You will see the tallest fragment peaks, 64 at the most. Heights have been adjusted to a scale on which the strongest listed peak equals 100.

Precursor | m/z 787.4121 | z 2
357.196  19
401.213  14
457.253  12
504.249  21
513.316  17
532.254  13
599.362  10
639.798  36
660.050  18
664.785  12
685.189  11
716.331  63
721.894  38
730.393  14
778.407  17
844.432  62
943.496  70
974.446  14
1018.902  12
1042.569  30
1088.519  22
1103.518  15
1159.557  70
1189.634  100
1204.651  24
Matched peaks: 1189.634 = y(11); 943.496 = y(9); 716.331 = y(7); 844.432 = y(8); 721.894 = y(14)++; 1042.569 = y(10); 504.249 = y(5); 778.407 = precursor-H2O++; 730.393 = b(7); 532.254 = b(5)
Potential peptides: {"MPGVFVVKPDGSGQR": "99%"}
Mods: none
Theoretical neutral mass: 1572.8082 Da
Precursor mass error: +0.9 ppm
Explained intensity: 58%
Bond coverage: 7 of 14
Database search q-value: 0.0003
Observed mass: 1572.810 Da

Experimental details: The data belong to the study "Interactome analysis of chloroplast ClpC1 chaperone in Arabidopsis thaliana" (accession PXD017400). The material is from Arabidopsis thaliana. The digest was prepared with trypsin. The mass spectrometer was Q Exactive.